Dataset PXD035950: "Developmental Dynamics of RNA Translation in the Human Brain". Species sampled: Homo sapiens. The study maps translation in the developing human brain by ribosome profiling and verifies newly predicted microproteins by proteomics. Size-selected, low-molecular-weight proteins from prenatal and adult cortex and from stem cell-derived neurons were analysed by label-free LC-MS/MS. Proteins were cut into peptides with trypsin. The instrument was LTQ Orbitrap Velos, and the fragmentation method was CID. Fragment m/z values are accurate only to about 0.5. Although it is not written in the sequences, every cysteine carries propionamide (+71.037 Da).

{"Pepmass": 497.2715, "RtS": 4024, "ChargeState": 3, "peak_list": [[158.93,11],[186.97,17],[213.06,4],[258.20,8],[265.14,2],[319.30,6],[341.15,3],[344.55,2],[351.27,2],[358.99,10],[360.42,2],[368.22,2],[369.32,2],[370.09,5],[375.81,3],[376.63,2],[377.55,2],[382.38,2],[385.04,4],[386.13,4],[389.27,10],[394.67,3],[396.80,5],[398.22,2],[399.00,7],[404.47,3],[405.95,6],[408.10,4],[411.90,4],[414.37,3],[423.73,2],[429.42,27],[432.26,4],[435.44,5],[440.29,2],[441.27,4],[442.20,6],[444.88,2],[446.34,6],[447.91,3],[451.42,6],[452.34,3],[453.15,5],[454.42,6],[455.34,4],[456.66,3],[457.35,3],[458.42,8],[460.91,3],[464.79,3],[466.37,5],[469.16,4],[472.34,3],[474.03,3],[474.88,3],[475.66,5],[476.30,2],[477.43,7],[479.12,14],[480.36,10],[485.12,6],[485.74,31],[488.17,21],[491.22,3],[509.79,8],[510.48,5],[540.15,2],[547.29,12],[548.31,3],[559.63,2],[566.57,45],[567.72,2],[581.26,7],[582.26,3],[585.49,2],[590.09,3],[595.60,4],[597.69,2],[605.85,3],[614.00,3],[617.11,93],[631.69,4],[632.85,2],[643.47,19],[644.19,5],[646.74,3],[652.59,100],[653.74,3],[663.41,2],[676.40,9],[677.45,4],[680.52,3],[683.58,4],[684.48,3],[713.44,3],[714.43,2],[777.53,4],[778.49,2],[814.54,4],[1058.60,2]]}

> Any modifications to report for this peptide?
Negative.

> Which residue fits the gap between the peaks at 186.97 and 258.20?
It works out to 71.23, which fits alanine (A) (residue mass 71.04).

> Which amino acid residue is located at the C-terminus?
Arginine, written R.

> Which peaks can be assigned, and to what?
652.59,y11^2
617.11,y10^2
566.57,y9^2
429.42,y11-H2O^3
643.47,y11-H2O^2
186.97,b2
158.93,a2
358.99,b4
389.27,y6^2
258.20,b3
581.26,y4
472.34,b5
713.44,b7

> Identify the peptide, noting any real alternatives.
#1 DAATIKLPVDQYR - secure, 99%